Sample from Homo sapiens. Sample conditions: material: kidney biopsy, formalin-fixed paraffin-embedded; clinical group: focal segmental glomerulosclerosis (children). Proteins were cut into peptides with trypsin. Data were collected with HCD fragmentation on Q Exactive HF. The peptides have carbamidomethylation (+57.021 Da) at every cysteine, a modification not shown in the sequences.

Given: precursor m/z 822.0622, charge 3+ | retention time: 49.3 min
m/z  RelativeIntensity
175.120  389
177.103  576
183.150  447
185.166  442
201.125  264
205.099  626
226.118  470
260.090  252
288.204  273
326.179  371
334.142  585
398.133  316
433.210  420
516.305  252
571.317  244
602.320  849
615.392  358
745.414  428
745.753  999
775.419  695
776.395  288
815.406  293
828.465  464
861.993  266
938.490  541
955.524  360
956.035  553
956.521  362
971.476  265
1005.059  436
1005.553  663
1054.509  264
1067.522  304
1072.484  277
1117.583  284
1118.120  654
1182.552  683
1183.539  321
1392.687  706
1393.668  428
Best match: GFEVVYM(ox)TEPIDEYCVQQLK, 0.95
Molecular formula: C110H166N24O36S2; Precursor mass error: +12.6 ppm; Intensity explained: 33%; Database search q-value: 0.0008; Neutral mass: 2463.165 Da; Order not fixed by the main ion series: G1-F2, V5-E9, P10-I11, V16-K20
Assignments: a2+ = 177.103 | b2+ = 205.099 | b3+ = 334.142 | b4+ = 433.210 | y5+ = 615.392 | y6+ = 775.419 | y7+ = 938.490 | y8+ = 1067.522 | b9+ = 1072.484 | y9+ = 1182.552 | y11+ = 1392.687